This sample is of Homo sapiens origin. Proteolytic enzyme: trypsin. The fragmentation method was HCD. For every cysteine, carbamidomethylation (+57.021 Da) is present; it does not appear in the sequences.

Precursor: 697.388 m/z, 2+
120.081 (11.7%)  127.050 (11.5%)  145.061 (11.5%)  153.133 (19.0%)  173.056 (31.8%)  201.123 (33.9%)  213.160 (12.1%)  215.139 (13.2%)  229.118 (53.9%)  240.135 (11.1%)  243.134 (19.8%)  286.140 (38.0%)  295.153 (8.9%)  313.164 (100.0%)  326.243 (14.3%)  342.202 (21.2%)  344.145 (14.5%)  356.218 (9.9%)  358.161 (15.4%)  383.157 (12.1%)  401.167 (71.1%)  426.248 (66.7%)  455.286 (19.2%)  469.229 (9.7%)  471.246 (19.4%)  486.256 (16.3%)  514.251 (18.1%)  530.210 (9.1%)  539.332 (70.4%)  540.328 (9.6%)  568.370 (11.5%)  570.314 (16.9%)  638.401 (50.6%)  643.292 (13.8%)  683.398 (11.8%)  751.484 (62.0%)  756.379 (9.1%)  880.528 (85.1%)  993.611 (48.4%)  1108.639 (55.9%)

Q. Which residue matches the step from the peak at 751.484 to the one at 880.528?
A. The spacing of 129.044 matches glutamate (E), whose residue mass is 129.043.

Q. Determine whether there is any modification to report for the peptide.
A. Yes, report a heavy SILAC label on K12.

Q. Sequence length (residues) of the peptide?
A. 12 amino acid residues.

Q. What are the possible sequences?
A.
1. GDLDLELVLLCK[+6.0201] (firm, 99%)

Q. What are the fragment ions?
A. a2 at 145.061 | y1 at 153.133 | b2 at 173.056 | internal DL-CO at 201.123 | internal LV at 213.160 | internal LE-CO at 215.139 | internal DL at 229.118 | internal LE at 243.134 | b3 at 286.140 | y2-H2O at 295.153 | y2 at 313.164 | internal LVL at 326.243 | internal LDL at 342.202 | internal DLD at 344.145 | internal LEL at 356.218 | internal DLE at 358.161 | b4-H2O at 383.157 | b4 at 401.167 | y3 at 426.248 | internal LELV at 455.286 | internal LDLE at 471.246 | a5 at 486.256 | b5 at 514.251 | y4 at 539.332 | y4 M+1 at 540.328 | y5 at 638.401 | b6 at 643.292 | y6 at 751.484 | b7 at 756.379 | y7 at 880.528 | y8 at 993.611 | y9 at 1108.639

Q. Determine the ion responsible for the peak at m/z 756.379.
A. The peak at m/z 756.379 is assigned to b7, which represents the first 7 residues (GDLDLEL), charge 1+.

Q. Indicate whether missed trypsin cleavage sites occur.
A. None.